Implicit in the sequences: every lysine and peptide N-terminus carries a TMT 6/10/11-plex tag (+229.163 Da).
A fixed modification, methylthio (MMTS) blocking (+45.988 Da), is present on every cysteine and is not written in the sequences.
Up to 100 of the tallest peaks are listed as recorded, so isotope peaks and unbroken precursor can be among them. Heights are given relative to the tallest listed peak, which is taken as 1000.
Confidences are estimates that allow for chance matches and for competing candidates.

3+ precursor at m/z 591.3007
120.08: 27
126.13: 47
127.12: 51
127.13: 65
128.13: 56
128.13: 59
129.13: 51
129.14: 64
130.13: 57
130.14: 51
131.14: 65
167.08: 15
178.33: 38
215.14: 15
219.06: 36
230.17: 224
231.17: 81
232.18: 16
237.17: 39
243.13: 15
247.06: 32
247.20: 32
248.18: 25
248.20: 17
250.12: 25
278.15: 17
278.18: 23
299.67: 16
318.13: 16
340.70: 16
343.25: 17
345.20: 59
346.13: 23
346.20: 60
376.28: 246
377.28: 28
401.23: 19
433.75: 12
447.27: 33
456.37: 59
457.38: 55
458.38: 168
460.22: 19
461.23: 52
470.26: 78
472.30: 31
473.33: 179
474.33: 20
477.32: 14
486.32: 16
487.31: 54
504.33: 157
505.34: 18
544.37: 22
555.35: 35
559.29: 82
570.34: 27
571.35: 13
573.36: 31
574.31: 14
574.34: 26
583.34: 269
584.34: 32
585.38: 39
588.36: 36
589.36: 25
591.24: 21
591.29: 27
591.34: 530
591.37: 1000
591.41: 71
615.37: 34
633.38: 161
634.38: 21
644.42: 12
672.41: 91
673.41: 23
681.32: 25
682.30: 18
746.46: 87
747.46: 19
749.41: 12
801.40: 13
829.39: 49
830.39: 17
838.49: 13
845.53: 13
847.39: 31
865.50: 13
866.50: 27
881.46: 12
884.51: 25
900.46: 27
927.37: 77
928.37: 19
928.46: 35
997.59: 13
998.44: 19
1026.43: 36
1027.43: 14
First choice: GNS[Phospho]LPCVLEQK (99%)
PTMs: phosphorylation on S3
Molecular formula: C67[13C]8H129N16[15N]2O24PS2
Calculated monoisotopic mass: 1770.8815 Da
Bond coverage: 7 of 10
Protein: Dematin (Dmtn, Q9WV69)
Protein's organism: Mus musculus
Peak annotations: 126.13 -> tag reporter | 127.12 -> tag reporter | 127.13 -> tag reporter | 128.13 -> tag reporter | 128.13 -> tag reporter | 129.13 -> tag reporter | 129.14 -> tag reporter | 130.13 -> tag reporter | 130.14 -> tag reporter | 131.14 -> tag reporter | 230.17 -> whole tag | 231.17 -> whole tag isotope | 232.18 -> whole tag 2nd isotope | 346.13 -> int(PCV) | 376.28 -> y1 | 377.28 -> y1 isotope | 401.23 -> b2 | 470.26 -> b3-H3PO4 | 486.32 -> y2-H2O | 487.31 -> y2-NH3 | 504.33 -> y2 | 505.34 -> y2 isotope | 583.34 -> b4-H3PO4 | 584.34 -> b4-H3PO4 isotope | 615.37 -> y3-H2O | 633.38 -> y3 | 634.38 -> y3 isotope | 681.32 -> b4 | 746.46 -> y4 | 747.46 -> y4 isotope | 829.39 -> b6-H3PO4 | 830.39 -> b6-H3PO4 isotope | 845.53 -> y5 | 927.37 -> b6 | 928.37 -> b6 isotope | 928.46 -> b7-H3PO4 | 998.44 -> a7 | 1026.43 -> b7 | 1027.43 -> b7 isotope

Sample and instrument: organism=Mus musculus. Experimental condition: strain: C57BL/6J; material: quadriceps muscle; extract: TiO2 phosphopeptide enrichment (acetyl-lysine flow-through); sex: male; mixed groups: young, aged, aged + Corylin, pooled reference. Digest: trypsin. Analysis was carried out on Orbitrap Fusion Lumos.